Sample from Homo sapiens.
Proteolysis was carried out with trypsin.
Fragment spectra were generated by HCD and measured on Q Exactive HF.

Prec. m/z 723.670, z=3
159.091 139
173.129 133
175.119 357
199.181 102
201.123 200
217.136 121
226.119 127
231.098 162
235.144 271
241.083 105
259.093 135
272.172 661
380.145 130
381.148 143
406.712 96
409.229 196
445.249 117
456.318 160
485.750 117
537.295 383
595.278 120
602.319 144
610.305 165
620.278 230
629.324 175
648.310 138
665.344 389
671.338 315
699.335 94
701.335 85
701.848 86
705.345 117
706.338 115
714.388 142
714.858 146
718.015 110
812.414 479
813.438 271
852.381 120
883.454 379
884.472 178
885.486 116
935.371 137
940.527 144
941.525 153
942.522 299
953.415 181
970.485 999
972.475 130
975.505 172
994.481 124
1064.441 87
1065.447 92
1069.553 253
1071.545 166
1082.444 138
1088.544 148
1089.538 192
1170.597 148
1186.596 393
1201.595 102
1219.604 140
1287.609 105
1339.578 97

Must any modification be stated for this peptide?
Yes, specifically oxidation on M7.

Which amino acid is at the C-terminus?
R (arginine).

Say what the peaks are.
{"175.12": "y1", "272.17": "y2", "409.23": "y3", "537.30": "y4", "665.34": "y5", "812.41": "y6", "406.71": "y6²⁺", "883.45": "y7", "970.49": "y8", "485.75": "y8²⁺", "1069.55": "y9", "1170.60": "y10", "259.09": "b2", "241.08": "b2-H2O", "1082.44": "b9-H2O", "1339.58": "b12-H2O", "231.10": "a2", "173.13": "internal TV-CO", "201.12": "internal TV", "159.09": "Imm-W"}

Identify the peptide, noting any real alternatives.
EEGVNHM[Oxidation]WTVSAFQQHPR
Confidence: highly likely, 85%
Other possibilities: EEGVNHMW[Oxidation]TVSAFQQHPR - less likely, 15%

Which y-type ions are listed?
y1, y2, y3, y4, y5, y6, y7, y8, y9 and y10.

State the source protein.
Glucosamine-6-phosphate deaminase 1 (GNPDA1, P46926), residues 217 to 234 (shared; other genes: 1).

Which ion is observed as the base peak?
m/z 970.485 is labelled y8, which refers to the last 8 residues (SAFQQHPR), charge 1+.